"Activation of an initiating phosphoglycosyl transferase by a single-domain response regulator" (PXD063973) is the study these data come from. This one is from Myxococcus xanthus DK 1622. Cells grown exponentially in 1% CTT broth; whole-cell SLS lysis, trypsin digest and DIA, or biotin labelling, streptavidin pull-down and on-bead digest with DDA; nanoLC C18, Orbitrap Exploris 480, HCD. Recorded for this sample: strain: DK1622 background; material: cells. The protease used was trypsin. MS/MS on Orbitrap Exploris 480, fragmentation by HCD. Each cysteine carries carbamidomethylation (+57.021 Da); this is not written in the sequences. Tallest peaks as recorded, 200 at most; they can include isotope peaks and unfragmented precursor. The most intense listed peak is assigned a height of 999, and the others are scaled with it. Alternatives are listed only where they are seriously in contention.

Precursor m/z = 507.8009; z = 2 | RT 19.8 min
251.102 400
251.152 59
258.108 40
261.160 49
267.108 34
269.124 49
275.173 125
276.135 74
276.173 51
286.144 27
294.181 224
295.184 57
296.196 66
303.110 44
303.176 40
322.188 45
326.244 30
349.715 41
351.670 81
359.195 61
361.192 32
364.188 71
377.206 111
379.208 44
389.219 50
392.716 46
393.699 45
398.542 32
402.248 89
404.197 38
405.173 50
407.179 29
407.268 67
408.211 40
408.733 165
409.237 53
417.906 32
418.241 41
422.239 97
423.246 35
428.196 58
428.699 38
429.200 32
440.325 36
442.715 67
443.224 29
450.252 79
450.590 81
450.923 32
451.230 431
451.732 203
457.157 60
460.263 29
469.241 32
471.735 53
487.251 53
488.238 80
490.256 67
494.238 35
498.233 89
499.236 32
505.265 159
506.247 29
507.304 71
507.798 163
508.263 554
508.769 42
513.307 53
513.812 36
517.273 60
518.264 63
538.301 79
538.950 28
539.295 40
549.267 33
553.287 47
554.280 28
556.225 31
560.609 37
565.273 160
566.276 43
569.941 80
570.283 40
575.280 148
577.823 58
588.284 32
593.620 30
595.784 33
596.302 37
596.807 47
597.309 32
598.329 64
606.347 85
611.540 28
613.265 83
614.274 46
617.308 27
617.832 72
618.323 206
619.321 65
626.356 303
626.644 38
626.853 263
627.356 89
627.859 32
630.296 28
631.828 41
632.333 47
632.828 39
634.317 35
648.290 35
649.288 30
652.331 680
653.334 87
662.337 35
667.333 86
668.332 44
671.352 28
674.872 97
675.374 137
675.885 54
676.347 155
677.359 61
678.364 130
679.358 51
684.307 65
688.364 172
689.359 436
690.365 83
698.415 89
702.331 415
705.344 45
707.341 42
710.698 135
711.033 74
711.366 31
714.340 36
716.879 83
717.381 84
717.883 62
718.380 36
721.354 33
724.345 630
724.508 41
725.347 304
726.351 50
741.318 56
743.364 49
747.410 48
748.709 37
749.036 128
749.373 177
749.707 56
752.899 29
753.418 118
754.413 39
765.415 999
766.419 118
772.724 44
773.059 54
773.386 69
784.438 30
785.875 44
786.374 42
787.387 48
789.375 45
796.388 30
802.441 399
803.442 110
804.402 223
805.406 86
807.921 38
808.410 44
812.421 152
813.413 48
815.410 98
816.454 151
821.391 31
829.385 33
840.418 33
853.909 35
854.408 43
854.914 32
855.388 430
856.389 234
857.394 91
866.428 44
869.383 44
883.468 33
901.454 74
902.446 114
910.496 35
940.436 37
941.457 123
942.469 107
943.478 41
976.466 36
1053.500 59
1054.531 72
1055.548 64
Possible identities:
1. VLIATDVAGR 90%
Modified residues: none
Elemental formula: C44H79N13O14
Calculated mass: 1013.5869 Da
Intensity explained: 10%
Bond coverage: 6 of 9
Source protein: ATP-independent RNA helicase DbpA (dbpA, Q1CXY8)
Location: 292-301
Precursor neutral mass: 1013.587 Da
Order taken from the database: V1-L2, A8-R10
Ion assignments: 303.176: y3 | 326.244: b3 | 392.716: y8-18(2+) | 402.248: y4 | 507.798: parent(2+) | 517.273: y5 | 618.323: y6 | 619.321: y6 isotope | 671.352: y7-18 | 689.359: y7 | 690.365: y7 isotope | 784.438: y8-18 | 802.441: y8 | 803.442: y8 isotope
Likely interfering peptide: SYLFQETK, 2+, precursor 508.26. Ions: 251.102: b2 | 364.188: b3 | 377.206: y3 | 505.265: y4 | 652.331: y5 | 765.415: y6